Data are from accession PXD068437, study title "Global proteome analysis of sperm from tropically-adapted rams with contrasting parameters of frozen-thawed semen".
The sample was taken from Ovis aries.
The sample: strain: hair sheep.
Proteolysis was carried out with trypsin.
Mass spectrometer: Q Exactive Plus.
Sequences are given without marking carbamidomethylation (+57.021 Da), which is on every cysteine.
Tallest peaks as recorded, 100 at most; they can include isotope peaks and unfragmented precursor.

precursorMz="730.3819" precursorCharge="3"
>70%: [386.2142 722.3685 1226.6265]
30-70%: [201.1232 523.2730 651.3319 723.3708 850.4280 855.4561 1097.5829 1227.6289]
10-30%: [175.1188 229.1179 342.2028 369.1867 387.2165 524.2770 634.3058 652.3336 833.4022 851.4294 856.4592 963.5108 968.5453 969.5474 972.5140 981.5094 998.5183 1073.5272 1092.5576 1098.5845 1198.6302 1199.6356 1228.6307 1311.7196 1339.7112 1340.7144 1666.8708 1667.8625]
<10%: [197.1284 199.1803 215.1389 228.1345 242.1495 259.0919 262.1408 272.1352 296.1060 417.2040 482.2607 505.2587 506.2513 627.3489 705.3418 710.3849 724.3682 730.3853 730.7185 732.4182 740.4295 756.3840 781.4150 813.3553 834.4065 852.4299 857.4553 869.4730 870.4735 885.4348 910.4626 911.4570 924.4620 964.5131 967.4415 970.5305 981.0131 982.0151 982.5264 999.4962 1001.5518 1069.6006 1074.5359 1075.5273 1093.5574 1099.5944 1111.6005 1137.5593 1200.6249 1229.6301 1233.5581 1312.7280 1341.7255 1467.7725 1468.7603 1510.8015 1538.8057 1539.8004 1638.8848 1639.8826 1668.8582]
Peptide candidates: {"DIILREDLEELQAQHPNR": "high, 99%"}
Modifications: none
Mass error: +0.1 ppm
Bonds covered: 13 of 17
Taxon: Ovis aries
Precursor neutral mass: 2188.124 Da
Order not fixed by the main ion series: D1-I2, L4-E6, P16-N17
Identified fragments: y1 = 175.1188, a2 = 201.1232, b2 = 229.1179, internal-LQ = 242.1495, internal-EE = 259.0919, y4++ = 262.1408, y2-NH3 = 272.1352, b3 = 342.2028, y3-NH3 = 369.1867, y3 = 386.2142, y3 isotope = 387.2165, y7-NH3++ = 417.2040, y8++ = 482.2607, y4-NH3 = 506.2513, y4 = 523.2730, y4 isotope = 524.2770, y5-NH3 = 634.3058, y5 = 651.3319, y5 isotope = 652.3336, y6-NH3 = 705.3418, y6 = 722.3685, y6 isotope = 723.3708, y6 2nd isotope = 724.3682, prec+++ = 730.3853, prec+++ isotope = 730.7185, b6 = 740.4295, y7-NH3 = 833.4022, y7-NH3 isotope = 834.4065, y7 = 850.4280, y7 isotope = 851.4294, y7 2nd isotope = 852.4299, b7 = 855.4561, b7 isotope = 856.4592, b7 2nd isotope = 857.4553, y8 = 963.5108, y8 isotope = 964.5131, b8 = 968.5453, b8 isotope = 969.5474, y16++ = 981.0131, y16++ isotope = 981.5094, y16++ 2nd isotope = 982.0151, b17-NH3++ = 999.4962, y9-NH3 = 1075.5273, y9 = 1092.5576, y9 isotope = 1093.5574, b9 = 1097.5829, b9 isotope = 1098.5845, b9 2nd isotope = 1099.5944, a10 = 1198.6302, a10 isotope = 1199.6356, b10 = 1226.6265, b10 isotope = 1227.6289, b10 2nd isotope = 1228.6307, b10 3rd isotope = 1229.6301, a11 = 1311.7196, a11 isotope = 1312.7280, b11 = 1339.7112, b11 isotope = 1340.7144, b11 2nd isotope = 1341.7255, b12 = 1467.7725, a13 = 1510.8015, b13 = 1538.8057, b13 isotope = 1539.8004, b14 = 1666.8708, b14 isotope = 1667.8625, b14 2nd isotope = 1668.8582